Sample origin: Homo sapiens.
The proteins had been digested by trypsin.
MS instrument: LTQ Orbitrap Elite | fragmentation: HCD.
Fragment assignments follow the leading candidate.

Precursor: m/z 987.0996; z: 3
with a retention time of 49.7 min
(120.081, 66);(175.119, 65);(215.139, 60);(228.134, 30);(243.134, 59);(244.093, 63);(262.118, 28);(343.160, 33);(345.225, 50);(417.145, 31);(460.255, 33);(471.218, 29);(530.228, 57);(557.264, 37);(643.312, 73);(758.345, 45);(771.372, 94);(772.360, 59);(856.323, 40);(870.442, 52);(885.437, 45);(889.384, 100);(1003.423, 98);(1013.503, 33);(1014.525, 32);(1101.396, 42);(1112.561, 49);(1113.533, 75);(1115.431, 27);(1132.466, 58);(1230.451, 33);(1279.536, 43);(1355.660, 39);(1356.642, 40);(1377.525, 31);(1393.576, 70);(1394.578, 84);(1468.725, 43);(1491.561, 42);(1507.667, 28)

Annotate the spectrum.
[(175.119, "y1"), (345.225, "y3"), (460.255, "y4"), (856.323, "y7"), (1101.396, "y9"), (1230.451, "y10"), (1377.525, "y11"), (1491.561, "y12"), (243.134, "b2"), (772.360, "b7"), (885.437, "b8"), (1013.503, "b9"), (1112.561, "b10"), (1355.660, "b12"), (1468.725, "b13"), (557.264, "y5-H2O"), (758.345, "y7-H3PO4"), (889.384, "y8-H3PO4"), (1003.423, "y9-H3PO4"), (1132.466, "y10-H3PO4"), (1279.536, "y11-H3PO4"), (1393.576, "y12-H3PO4"), (215.139, "a2"), (228.134, "int. QV"), (244.093, "int. NE"), (262.118, "int. NF"), (343.160, "int. VNE"), (417.145, "int. PGDM(ox)"), (471.218, "int. QVNE"), (530.228, "int. PGDM(ox)L"), (643.312, "int. PGDM(ox)LL"), (120.081, "Imm-F"), (1394.578, "y12-H3PO4 isotope")]

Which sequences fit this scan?
IEPGDM(ox)LLQVNEINFENMS(ph)NDDAVR
How sure: probable, 95%

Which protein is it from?
Segment polarity protein dishevelled homolog DVL-3 (DVL3, Q92997), residues 293 to 317.

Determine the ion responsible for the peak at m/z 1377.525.
The ion at m/z 1377.525 is y11, corresponding to the last 11 residues (FENMSNDDAVR), charge 1+.

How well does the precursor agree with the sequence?
The error is -0.2 ppm relative to the theoretical m/z of 987.0998.

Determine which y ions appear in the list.
y1, y3, y4, y7, y9, y10, y11 and y12.